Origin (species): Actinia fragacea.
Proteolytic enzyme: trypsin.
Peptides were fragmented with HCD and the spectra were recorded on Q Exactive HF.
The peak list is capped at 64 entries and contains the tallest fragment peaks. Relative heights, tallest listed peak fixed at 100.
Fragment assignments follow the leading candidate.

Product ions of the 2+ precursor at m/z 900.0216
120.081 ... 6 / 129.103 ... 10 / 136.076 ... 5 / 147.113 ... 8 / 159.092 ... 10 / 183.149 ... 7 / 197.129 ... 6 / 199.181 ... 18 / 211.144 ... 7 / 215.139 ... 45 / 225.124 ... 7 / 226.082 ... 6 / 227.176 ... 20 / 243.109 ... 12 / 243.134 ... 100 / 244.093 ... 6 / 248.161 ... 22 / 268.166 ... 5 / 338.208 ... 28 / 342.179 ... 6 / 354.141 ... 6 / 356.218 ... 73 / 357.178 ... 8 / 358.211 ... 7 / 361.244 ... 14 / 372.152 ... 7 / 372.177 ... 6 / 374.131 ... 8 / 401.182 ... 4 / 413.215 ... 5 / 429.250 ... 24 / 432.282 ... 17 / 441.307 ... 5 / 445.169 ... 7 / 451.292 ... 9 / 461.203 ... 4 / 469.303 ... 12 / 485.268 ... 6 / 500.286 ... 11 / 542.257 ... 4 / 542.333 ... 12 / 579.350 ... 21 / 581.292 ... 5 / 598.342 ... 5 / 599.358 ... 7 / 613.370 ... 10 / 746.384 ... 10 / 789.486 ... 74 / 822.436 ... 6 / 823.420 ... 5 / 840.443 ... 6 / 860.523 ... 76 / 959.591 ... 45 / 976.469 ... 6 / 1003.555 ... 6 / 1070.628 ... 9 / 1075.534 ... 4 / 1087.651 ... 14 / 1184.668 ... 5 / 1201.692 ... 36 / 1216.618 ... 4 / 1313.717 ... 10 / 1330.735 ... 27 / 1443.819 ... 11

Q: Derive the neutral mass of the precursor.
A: 1798.029 Da, which is the difference m/z − 1.00728 multiplied by 2.

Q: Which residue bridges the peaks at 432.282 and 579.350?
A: For a gap of 147.068, the match is phenylalanine (F), with residue mass 147.068.

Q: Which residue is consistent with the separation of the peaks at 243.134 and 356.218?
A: The gap comes to 113.084. The residue that fits is leucine or isoleucine (L/I), residue mass 113.084.

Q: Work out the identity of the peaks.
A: y1 +K 147.113, y2 +T 248.161, y3 +I 361.244, y4 +A 432.282, y5 +F 579.350, y7 +PI 789.486, y8 +A 860.523, y9 +V 959.591, y10 +Q 1087.651, y11 +N 1201.692, y12 +E 1330.735, y13 +L 1443.819, b2 +EI 243.134, b3 +L 356.218, b4 +L 469.303, b5 +E 598.342, b7 +NQ 840.443, y1-H2O 129.103, y10-NH3 1070.628, y11-NH3 1184.668, y12-NH3 1313.717, b2-H2O 225.124, b3-H2O 338.208, b4-H2O 451.292, b7-H2O 822.436, b7-NH3 823.420, a2 215.139, a4 441.307, internal PI-CO 183.149, internal IL-CO 199.181, internal PI 211.144, internal EN-H2O 226.082, internal IL 227.176, internal NQ 243.109, internal EN 244.093, internal VAP 268.166, internal NQV 342.179, internal ENQ-H2O 354.141, internal LEN 357.178, internal PIF 358.211, internal ENQ 372.152, internal NQVA 413.215, internal APIF 429.250, internal PIFAI 542.333, Imm-F 120.081

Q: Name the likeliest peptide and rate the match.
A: EILLENQVAPIFAITK
Reliability: 99%

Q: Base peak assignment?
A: The identity of the m/z 243.134 peak is b2: the first 2 residues (EI), charge 1+.